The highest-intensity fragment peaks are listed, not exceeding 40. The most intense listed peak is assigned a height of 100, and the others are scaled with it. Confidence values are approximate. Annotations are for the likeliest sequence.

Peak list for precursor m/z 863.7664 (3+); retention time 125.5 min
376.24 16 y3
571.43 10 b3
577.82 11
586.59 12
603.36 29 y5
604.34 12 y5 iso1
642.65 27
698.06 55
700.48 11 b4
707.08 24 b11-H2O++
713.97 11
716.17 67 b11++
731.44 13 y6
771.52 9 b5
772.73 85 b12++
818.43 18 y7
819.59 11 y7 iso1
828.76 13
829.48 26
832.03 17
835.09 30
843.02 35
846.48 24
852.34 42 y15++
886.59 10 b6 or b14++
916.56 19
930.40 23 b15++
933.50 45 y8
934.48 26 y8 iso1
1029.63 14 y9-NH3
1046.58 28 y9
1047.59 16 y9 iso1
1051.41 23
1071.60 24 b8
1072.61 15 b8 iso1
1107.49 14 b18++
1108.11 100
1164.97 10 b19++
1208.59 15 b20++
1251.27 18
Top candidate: [TMT6plex]-IEVEADGQTEEILDSQNLNSR [very high]
Mods: a TMT 6/10/11-plex tag on the N-terminus | Chemical formula: C104[13C]4H178N29[15N]O43 | Error: +0.2 ppm | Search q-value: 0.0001 | Source protein: Eukaryotic translation initiation factor 4 gamma 3 (EIF4G3, O43432) | Order not shown by the fragments: I1-V3, G7-Q8, T9-E11, N17-L18

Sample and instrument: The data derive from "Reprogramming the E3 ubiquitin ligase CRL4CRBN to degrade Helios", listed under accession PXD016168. The sample originates from Homo sapiens. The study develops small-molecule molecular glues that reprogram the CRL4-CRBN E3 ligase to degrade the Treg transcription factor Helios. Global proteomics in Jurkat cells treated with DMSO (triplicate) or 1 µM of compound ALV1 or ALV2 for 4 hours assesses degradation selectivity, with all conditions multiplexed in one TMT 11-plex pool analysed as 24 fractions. Recorded for this sample: run type: fraction series; strain: Jurkat; material: cells; health: T-cell acute lymphoblastic leukemia cell line; time: 4 hours; tmt channels: vehicle (DMSO) x3, ALV1 1 µM, ALV2 1 µM; fraction: 14. enzyme=trypsin. MS instrument: Orbitrap Fusion Lumos | fragmentation: CID. Fragment tolerance: 0.5 m/z.